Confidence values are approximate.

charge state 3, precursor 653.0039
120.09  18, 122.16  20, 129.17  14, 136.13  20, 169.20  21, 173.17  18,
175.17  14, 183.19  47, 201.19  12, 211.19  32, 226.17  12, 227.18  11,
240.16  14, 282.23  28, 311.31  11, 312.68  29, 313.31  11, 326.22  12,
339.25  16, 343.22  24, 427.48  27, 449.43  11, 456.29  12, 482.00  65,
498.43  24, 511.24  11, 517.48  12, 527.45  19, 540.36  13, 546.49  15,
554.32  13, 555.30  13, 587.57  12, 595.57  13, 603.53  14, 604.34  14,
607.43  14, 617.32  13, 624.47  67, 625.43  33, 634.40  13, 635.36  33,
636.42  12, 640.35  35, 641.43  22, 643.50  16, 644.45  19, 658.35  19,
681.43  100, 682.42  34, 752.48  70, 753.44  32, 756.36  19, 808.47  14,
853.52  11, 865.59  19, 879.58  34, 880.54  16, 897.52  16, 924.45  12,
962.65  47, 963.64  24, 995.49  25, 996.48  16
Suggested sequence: TS[Phospho]PYGGLPAAPLAGPALPAR (probable, 85%) or T[Phospho]SPYGGLPAAPLAGPALPAR (outside chance, 10%)
Positional isomers that this scan does not fully resolve.
Elemental formula: C86H138N23O27P; Matched intensity: 57%; Protein: Potassium/sodium hyperpolarization-activated cyclic nucleotide-gated channel 2 (HCN2, Q9UL51); Organism: Homo sapiens; Measured neutral mass: 1955.990 Da
Ions assigned, assuming the first: 175.17 (y1), 343.22 (y3), 456.29 (y4), 527.45 (y5), 624.47 (y6), 681.43 (y7), 752.48 (y8), 865.59 (y9), 962.65 (y10), 482.00 (y10^2), 517.48 (y11^2), 756.36 (b7), 853.52 (b8), 924.45 (b9), 995.49 (b10), 498.43 (b10^2), 603.53 (b12^2), 326.22 (y3-NH3), 607.43 (y6-NH3), 879.58 (y19-H3PO4^2), 511.24 (b4-H2O), 897.52 (b10-H3PO4), 449.43 (b10-H3PO4^2), 554.32 (b12-H3PO4^2), 136.13 (Y immonium), 625.43 (y6 13C), 682.42 (y7 13C), 753.44 (y8 13C), 963.64 (y10 13C), 996.48 (b10 13C)

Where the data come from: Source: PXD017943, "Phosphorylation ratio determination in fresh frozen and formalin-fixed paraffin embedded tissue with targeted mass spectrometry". organism=Homo sapiens. Sample details: material: formalin-fixed paraffin-embedded brain tissue; clinical group: normal brain. Acquired on Orbitrap Fusion Lumos. Low-resolution MS/MS; allow 0.5 m/z on fragment masses.